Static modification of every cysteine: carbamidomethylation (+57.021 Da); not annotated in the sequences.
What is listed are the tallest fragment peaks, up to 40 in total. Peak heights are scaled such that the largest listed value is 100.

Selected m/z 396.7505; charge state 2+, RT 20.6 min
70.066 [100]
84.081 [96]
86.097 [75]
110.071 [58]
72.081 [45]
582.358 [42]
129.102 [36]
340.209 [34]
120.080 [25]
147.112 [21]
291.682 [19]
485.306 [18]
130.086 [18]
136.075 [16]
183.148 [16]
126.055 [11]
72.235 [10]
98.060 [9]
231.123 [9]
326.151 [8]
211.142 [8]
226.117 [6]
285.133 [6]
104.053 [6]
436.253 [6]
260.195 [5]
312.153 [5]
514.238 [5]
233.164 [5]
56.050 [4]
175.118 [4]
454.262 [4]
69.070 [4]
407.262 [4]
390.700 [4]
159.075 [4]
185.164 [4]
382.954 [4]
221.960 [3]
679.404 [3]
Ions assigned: 70.066 -> imm P; 84.081 -> imm K-NH3; 86.097 -> imm L/I; 582.358 -> y5+; 129.102 -> y1-H2O+; 340.209 -> y6++; 147.112 -> y1+; 291.682 -> y5++; 485.306 -> y4+; 130.086 -> y1-NH3+; 183.148 -> a2+; 211.142 -> b2+; 226.117 -> internal PQ; 436.253 -> internal PPQL; 260.195 -> y2+; 679.404 -> y6+
Interpretation: IPPPQLK, very strong
Chemical formula: C38H65N9O9
Bonds covered: 5 of 6
From protein: Uncharacterized protein (NITMOv2_3627, A0A0K2GGQ6)
Protein positions: 217-223
Organism: Nitrospira moscoviensis

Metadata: The sample originates from Nitrospira moscoviensis. Recorded for this sample: run type: fraction series; strain: M-1; genome: NZ_CP011801.1; material: cells; medium: NOB mineral salts medium with nitrite; setting: membrane bioreactor, steady state; extract: soluble protein fraction, high pH reversed-phase fractionated; fraction: high pH fraction 4. Digestion was done with trypsin. MS instrument: Q Exactive.